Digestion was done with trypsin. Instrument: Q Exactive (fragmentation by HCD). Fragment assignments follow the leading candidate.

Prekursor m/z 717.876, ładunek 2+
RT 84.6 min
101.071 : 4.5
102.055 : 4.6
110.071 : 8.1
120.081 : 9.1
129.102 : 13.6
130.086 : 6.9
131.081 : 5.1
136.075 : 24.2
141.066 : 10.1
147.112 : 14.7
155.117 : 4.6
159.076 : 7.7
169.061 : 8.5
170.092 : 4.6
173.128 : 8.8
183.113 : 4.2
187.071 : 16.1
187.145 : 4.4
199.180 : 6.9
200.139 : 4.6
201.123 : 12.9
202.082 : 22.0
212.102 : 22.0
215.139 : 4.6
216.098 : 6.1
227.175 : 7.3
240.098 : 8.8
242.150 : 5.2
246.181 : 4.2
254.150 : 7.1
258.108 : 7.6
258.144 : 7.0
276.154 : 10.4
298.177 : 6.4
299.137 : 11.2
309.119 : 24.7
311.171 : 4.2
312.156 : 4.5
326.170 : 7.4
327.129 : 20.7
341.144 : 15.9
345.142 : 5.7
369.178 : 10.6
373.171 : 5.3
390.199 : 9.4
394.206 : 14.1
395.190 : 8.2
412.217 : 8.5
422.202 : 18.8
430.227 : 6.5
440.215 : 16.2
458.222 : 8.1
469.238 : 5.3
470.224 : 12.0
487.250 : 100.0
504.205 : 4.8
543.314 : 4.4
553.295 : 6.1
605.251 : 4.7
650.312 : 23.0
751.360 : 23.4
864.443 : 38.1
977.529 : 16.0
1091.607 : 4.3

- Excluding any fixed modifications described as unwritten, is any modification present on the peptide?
  No, none.

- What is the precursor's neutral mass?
  Taking the proton mass 1.00728 off the m/z and then multiplying by 2 gives 1433.737 Da.

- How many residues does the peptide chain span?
  13 residues.

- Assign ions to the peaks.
  147.112 y1 +K, 276.154 y2 +E, 390.199 y3 +N, 487.250 y4 +P, 650.312 y5 +Y, 751.360 y6 +T, 864.443 y7 +L, 977.529 y8 +I, 187.071 b2 +EG, 258.108 b3 +A, 345.142 b4 +S, 458.222 b5 +L, 129.102 y1-H2O, 130.086 y1-NH3, 258.144 y2-H2O, 373.171 y3-NH3, 469.238 y4-H2O, 470.224 y4-NH3, 169.061 b2-H2O, 240.098 b3-H2O, 327.129 b4-H2O, 440.215 b5-H2O, 553.295 b6-H2O, 102.055 a1, 159.076 a2, 430.227 a5, 173.128 int. SL-CO, 183.113 int. SL-H2O, 187.145 int. LT-CO, 199.180 int. LI-CO, 201.123 int. SL, 212.102 int. PN, 215.139 int. LT, 216.098 int. GAS, 227.175 int. LI, 341.144 int. PNE, 504.205 int. YPNE, 136.075 immonium Y

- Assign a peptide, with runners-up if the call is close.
  1) EGASLILTYPNEK, 99%

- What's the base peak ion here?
  The signal at m/z 487.250 is annotated y4: the last 4 residues (PNEK), charge 1+.

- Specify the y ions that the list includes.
  y1, y2, y3, y4, y5, y6, y7 and y8.

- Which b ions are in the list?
  b2, b3, b4 and b5.